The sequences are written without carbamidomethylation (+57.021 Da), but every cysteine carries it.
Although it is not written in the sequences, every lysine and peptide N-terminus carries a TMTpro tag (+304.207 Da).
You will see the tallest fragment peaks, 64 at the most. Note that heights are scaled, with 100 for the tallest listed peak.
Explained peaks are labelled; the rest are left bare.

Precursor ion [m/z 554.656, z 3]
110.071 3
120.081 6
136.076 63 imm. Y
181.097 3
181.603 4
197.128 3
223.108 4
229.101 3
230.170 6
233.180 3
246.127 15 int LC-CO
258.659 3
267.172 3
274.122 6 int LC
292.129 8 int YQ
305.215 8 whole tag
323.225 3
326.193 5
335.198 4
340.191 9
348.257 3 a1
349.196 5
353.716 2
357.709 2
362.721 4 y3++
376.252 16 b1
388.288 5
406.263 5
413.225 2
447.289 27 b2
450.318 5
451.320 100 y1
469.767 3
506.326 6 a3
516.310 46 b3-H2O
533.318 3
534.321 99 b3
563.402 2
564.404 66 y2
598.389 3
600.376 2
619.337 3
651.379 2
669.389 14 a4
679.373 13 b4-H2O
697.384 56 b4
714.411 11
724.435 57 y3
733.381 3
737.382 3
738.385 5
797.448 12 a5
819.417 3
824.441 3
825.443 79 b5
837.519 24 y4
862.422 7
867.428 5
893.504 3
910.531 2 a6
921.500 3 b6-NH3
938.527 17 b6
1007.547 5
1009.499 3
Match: AASYQLCLK (prob. 99%)
Elemental formula: C62[13C]14H126N14[15N]4O20S
Theoretical neutral mass: 1660.9468 Da
Matched intensity: 82%
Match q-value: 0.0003
Protein match: PDZ and LIM domain protein 3 (Pdlim3, O70209)
Organism: Mus musculus
Precursor neutral mass: 1660.946 Da
Stretches of unproven order: none

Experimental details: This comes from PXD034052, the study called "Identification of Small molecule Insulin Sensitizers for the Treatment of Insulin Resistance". Sample from Mus musculus. Experimental condition: multiplex: pooled TMTpro-16plex channels of mixed experimental conditions. The digestion used trypsin. Spectra were recorded on Orbitrap Eclipse using HCD fragmentation.